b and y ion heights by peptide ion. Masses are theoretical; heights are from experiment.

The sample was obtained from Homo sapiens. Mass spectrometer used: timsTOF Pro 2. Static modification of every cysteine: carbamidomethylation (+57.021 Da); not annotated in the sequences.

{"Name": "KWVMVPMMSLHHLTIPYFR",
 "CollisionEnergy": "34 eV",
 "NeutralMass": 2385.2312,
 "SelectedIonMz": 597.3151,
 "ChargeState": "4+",
 "data": {"322.187": [0.24, "y2"], "371.209": [0.27, "b6++"], "414.250": [0.32, "b3"], "485.251": [0.24, "y3"], "502.250": [0.03, "b8++"], "523.793": [0.23, "y8++"], "545.290": [0.33, "b4"], "582.303": [0.37, "y4"], "592.322": [0.16, "y9++"], "644.359": [1.00, "b5"], "670.837": [0.35, "b11++"], "692.380": [0.25, "y11++"], "695.388": [0.24, "y5"], "739.367": [0.24, "b12++"], "757.900": [0.25, "y12++"], "795.909": [0.18, "b13++"], "796.435": [0.41, "y6"], "823.421": [0.32, "y13++"], "846.433": [0.17, "b14++"], "871.947": [0.25, "y14++"], "872.452": [0.50, "b7"], "909.519": [0.49, "y7"], "987.002": [0.24, "y16++"], "1003.493": [0.18, "b8"], "1046.578": [0.31, "y8"], "1183.637": [0.21, "y9"], "1514.794": [0.13, "y12"]}}

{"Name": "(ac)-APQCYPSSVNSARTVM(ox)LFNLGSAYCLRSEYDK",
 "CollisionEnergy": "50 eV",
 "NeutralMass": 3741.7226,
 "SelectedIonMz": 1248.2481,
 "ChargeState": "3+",
 "data": {"617.282": [0.77, "y9++"], "1091.506": [0.44, "b19++"], "1091.519": [0.50, "y18++"], "1142.043": [0.74, "y19++"], "1146.488": [0.73, "b10"], "1233.521": [0.50, "b11"], "1233.557": [0.57, "y9"], "1255.594": [0.79, "b23++"], "1337.125": [0.58, "b24++"], "1417.141": [1.00, "b25++"]}}

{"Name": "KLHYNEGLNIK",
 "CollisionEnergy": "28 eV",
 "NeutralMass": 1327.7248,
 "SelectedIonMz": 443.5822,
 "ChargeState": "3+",
 "data": {"271.658": [0.61, "b4++"], "328.679": [1.00, "b5++"], "374.240": [0.41, "y3"], "379.245": [0.42, "b3"], "478.253": [0.38, "b8++"], "542.309": [0.36, "b4"], "544.280": [0.58, "y9++"], "544.345": [0.62, "y5"], "656.352": [0.48, "b5"], "673.388": [0.25, "y6"], "785.394": [0.12, "b6"], "787.431": [0.63, "y7"], "842.416": [0.32, "b7"], "950.494": [0.32, "y8"], "955.500": [0.28, "b8"], "1069.542": [0.31, "b9"]}}

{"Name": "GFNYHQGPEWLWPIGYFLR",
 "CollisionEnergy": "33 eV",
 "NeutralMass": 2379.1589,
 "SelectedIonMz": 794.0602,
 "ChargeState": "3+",
 "data": {"433.250": [0.97, "y7++"], "526.290": [0.64, "y8++"], "608.762": [0.85, "b10++"], "619.262": [0.58, "b5"], "655.356": [0.55, "y5"], "665.304": [0.76, "b11++"], "758.344": [0.65, "b12++"], "768.440": [0.42, "y6"], "865.493": [1.00, "y7"], "901.395": [0.74, "b8"], "1030.438": [0.34, "b9"], "1051.572": [0.57, "y8"], "1216.517": [0.08, "b10"], "1329.601": [0.34, "b11"]}}

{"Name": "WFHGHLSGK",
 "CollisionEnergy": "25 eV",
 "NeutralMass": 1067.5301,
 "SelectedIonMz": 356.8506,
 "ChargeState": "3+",
 "data": {"204.134": [0.79, "y2"], "291.166": [1.00, "y3"], "333.151": [0.56, "b5++"], "368.198": [0.81, "y7++"], "404.250": [0.82, "y4"], "433.209": [0.93, "b7++"], "541.309": [0.73, "y5"], "598.331": [0.78, "y6"], "735.390": [0.60, "y7"]}}

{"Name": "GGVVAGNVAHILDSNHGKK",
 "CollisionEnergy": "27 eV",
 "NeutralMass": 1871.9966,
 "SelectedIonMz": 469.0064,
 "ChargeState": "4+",
 "data": {"313.187": [0.65, "b4"], "332.229": [0.90, "y3"], "506.283": [0.77, "y9++"], "610.331": [0.65, "y11++"], "659.865": [1.00, "y12++"], "716.886": [0.67, "y13++"], "745.397": [0.46, "y14++"], "780.916": [0.44, "y15++"], "785.390": [0.41, "y7"], "898.474": [0.78, "y8"], "1011.558": [0.42, "y9"], "1148.617": [0.38, "y10"]}}

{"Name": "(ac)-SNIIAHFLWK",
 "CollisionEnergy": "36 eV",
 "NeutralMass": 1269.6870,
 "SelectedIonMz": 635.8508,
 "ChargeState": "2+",
 "data": {"333.192": [1.00, "y2"], "801.441": [0.40, "y6"], "825.425": [0.84, "b7"], "914.525": [0.75, "y7"], "938.509": [0.33, "b8"], "1027.609": [0.93, "y8"], "1124.589": [0.26, "b9"], "1141.652": [0.45, "y9"]}}

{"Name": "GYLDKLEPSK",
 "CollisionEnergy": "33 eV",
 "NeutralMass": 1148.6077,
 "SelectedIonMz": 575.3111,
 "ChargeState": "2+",
 "data": {"221.092": [0.74, "b2"], "331.198": [0.29, "y3"], "334.176": [0.80, "b3"], "449.203": [0.49, "b4"], "460.240": [0.71, "y4"], "573.324": [0.76, "y5"], "690.382": [0.54, "b6"], "701.419": [0.81, "y6"], "816.446": [1.00, "y7"], "819.425": [0.45, "b7"], "916.477": [0.54, "b8"], "929.530": [0.76, "y8"], "1092.594": [0.35, "y9"]}}